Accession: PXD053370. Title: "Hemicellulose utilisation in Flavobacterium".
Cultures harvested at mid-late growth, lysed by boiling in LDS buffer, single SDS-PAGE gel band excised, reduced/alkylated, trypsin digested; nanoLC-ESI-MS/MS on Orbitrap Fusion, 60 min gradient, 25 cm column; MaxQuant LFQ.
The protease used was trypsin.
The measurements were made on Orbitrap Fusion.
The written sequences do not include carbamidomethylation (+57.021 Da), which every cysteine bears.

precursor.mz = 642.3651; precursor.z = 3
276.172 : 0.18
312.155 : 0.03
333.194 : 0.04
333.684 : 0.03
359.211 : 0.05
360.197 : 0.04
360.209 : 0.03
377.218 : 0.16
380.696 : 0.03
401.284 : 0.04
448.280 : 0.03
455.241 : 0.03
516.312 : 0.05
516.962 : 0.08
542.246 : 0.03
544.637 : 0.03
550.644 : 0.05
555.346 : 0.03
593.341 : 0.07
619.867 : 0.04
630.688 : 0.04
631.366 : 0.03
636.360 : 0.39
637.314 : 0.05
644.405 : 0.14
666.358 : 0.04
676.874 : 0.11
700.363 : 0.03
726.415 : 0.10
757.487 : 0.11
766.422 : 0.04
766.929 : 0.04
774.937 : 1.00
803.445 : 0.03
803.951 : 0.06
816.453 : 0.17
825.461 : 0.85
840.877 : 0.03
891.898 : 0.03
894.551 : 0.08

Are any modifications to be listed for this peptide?
The answer is no.

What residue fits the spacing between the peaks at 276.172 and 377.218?
Delta = 101.046; match: threonine (T) (residue mass 101.048).

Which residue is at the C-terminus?
It is arginine (R).

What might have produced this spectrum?
FKTPVDETLHLKDIIR (confidence 99%)

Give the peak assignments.
* 276.172 = b2
* 312.155 = int(PVD)
* 359.211 = b3-H2O
* 360.197 = b3-NH3
* 377.218 = b3
* 401.284 = y3
* 516.312 = y4
* 516.962 = y13+++
* 542.246 = int(PVDET)
* 550.644 = y14+++
* 593.341 = y15+++
* 636.360 = p-H2O+++
* 644.405 = y5
* 676.874 = y11++
* 726.415 = y12++
* 757.487 = y6
* 766.422 = y13-NH3++
* 766.929 = y13-NH3++ M+1
* 774.937 = y13++
* 816.453 = y14-H2O++
* 825.461 = y14++
* 894.551 = y7